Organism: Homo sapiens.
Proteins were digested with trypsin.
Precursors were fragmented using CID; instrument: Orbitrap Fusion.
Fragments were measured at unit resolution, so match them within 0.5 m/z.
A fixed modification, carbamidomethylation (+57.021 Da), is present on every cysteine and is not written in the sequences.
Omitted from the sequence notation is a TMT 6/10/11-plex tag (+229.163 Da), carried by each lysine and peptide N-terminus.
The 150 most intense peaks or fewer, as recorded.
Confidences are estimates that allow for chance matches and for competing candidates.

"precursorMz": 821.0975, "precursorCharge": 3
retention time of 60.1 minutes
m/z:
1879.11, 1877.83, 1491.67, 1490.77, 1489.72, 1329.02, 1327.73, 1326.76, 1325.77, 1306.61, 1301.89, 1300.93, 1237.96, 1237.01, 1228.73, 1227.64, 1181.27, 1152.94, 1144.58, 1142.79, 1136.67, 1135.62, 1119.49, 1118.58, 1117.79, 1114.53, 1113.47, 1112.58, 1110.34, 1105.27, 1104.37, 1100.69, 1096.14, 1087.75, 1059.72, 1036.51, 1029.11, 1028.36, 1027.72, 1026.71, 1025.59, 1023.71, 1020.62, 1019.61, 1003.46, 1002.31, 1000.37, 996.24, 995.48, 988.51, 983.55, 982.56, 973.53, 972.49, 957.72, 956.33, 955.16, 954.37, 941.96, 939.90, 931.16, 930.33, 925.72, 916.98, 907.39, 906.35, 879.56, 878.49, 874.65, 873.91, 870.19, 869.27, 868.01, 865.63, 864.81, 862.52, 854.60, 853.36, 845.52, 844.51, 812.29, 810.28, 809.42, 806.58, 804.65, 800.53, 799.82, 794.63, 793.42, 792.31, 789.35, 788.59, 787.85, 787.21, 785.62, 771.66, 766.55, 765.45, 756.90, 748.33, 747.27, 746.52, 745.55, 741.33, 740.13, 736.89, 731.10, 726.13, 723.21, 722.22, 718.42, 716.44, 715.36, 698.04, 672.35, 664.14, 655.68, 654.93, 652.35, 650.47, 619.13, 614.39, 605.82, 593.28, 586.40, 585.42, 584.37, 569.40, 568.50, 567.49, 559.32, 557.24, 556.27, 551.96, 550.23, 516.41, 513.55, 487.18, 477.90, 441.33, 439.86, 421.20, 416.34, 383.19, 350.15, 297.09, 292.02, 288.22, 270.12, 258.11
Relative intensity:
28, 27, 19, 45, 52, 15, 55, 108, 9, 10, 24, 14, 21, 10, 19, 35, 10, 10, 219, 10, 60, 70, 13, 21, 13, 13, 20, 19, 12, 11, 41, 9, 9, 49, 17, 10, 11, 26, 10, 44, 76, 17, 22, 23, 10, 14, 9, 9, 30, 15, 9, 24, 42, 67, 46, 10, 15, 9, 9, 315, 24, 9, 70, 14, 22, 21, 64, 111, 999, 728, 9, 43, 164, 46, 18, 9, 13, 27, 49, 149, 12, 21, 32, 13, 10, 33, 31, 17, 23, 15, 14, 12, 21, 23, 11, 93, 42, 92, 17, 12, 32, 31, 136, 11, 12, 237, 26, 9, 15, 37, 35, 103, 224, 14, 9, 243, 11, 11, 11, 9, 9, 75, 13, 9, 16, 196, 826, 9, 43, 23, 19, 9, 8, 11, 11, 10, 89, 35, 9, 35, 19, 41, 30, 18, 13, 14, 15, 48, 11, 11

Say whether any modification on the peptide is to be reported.
No, there is none to report.

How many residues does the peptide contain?
Residue count: 19.

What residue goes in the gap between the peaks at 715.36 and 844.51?
The observed gap, 129.15, agrees with the residue mass of glutamate (E), 129.04.

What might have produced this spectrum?
PNPNLLFSDVYQEMPAQLR
Match probability: 99%

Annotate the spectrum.
288.22: y2
416.34: y3
441.33: b2
513.55: b7++
568.50: y9++
584.37: y5
585.42: y5 iso1
614.39: b9++
664.14: b10++
715.36: y6
716.44: y6 iso1
736.89: b11-H2O++ or b11-NH3++
745.55: b11++
765.45: b5
766.55: b5 iso1
800.53: b12-H2O++
809.42: b12++
844.51: y7
845.52: y7 iso1
873.91: b13++
878.49: b6
879.56: b6 iso1
939.90: b14++
972.49: y8
973.53: y8 iso1
1025.59: b7
1026.71: b7 iso1
1087.75: b17++
1118.58: y9-NH3
1119.49: y9-NH3 iso1
1144.58: b18++
1227.64: b9
1228.73: b9 iso1
1326.76: b10
1327.73: b10 iso1
1489.72: b11
1490.77: b11 iso1
1877.83: b14

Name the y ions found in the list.
y2, y3, y5, y6, y7, y8 and y9.